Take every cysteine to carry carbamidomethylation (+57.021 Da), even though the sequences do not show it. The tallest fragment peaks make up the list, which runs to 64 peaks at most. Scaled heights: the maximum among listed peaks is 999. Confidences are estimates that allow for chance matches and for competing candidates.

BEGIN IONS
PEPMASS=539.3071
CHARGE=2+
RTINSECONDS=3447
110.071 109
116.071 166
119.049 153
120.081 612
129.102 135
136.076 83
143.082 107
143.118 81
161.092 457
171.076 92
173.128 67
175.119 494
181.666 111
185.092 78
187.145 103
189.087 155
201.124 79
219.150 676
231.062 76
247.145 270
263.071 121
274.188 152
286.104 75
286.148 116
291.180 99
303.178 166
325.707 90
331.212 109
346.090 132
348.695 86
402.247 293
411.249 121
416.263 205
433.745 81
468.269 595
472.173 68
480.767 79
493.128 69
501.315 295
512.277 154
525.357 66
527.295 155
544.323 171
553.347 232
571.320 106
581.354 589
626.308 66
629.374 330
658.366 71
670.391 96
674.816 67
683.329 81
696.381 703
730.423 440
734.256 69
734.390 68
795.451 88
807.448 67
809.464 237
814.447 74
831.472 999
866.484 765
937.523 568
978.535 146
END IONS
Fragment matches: 120.08 -> immonium F, 175.12 -> y1, 219.15 -> a2, 247.15 -> b2, 274.19 -> y2, 331.21 -> y3, 402.25 -> y4, 480.77 -> y9-H2O++, 501.32 -> y5, 629.37 -> y6, 730.42 -> y7, 814.45 -> y8-NH3, 831.47 -> y8, 978.54 -> y9
Candidate peptides:
* VFTTQVAGVR (0.99)
Modifications: none | Formula: C48H80N14O14 | Precursor mass error: +1.7 ppm | Cleavages seen: 9 of 9 | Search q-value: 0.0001 | Source protein: Probable 5-oxoprolinase OplA (5-oxo-L-prolinase) (Pyroglutamase) (5-OPASE) (oplA, P95223) | Protein positions: 298-307 | Taxon: Mycobacterium tuberculosis | Neutral mass: 1076.600 Da | Order not shown by the fragments: none
Another precursor seems to contribute: TSDDDM[Oxidation]AGLDLGHVR (3+, m/z 539.91): 189.09 -> b2, 411.25 -> y3, 468.27 -> y4, 581.35 -> y5, 696.38 -> y6, 809.46 -> y7, 866.48 -> y8, 937.52 -> y9

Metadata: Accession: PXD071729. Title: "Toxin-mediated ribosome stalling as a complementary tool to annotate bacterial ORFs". This one is from Mycobacterium tuberculosis H37Rv. Enzymatic digestion was performed using trypsin. Measurements were performed with Orbitrap Eclipse as the instrument.